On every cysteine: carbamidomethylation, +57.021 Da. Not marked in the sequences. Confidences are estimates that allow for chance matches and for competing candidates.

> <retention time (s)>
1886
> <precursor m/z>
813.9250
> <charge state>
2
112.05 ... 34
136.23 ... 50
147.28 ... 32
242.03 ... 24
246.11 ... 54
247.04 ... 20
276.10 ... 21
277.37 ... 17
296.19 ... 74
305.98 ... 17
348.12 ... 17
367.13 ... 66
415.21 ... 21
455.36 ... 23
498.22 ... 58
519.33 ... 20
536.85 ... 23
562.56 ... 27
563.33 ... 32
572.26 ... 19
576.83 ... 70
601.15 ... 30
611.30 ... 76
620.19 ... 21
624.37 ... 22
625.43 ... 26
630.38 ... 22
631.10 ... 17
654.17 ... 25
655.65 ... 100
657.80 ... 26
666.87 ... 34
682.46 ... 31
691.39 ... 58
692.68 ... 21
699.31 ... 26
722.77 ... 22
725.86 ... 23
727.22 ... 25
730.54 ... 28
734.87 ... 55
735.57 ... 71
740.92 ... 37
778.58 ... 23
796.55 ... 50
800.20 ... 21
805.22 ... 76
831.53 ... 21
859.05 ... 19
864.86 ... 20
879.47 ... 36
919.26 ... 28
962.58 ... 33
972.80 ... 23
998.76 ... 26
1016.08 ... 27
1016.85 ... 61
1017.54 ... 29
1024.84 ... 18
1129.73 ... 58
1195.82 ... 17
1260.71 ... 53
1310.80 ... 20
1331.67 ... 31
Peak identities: precursor-H2O++ = 805.22; b_6 = 611.30; b_3 = 296.19; b_4 = 367.13; y_9 = 1016.85; b_13++ = 691.39; y_10 = 1129.73; b_5 = 498.22; y_13++ = 734.87; y_2 = 246.11; y_11 = 1260.71; Imm-Y = 136.23; b_14++ = 740.92; y_8 = 879.47; b_9 = 962.58; y_1 = 147.28; b_10++ = 563.33; y_12 = 1331.67; y_7 = 778.58; b_8-H2O = 831.53; b_12 = 1310.80; y_11++ = 631.10
Proposed peptide: TGHAMLHTLYGQAVK
Match probability: 99%
Other possibilities: nothing close
Mods: none
Calculated monoisotopic mass: 1625.8348 Da
Precursor error: +0.4 ppm
Intensity explained: 46%
Bond coverage: 12 of 14
Observed mass: 1625.835 Da

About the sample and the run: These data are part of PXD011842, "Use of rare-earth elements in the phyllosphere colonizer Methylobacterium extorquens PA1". Sampled organism(s): Methylorubrum extorquens PA1. Sample conditions: strain: PA1; material: bacterial cells. For digestion, trypsin was used. Fragmentation by HCD; spectra measured on Orbitrap Fusion. Low-resolution MS/MS; allow 0.5 m/z on fragment masses.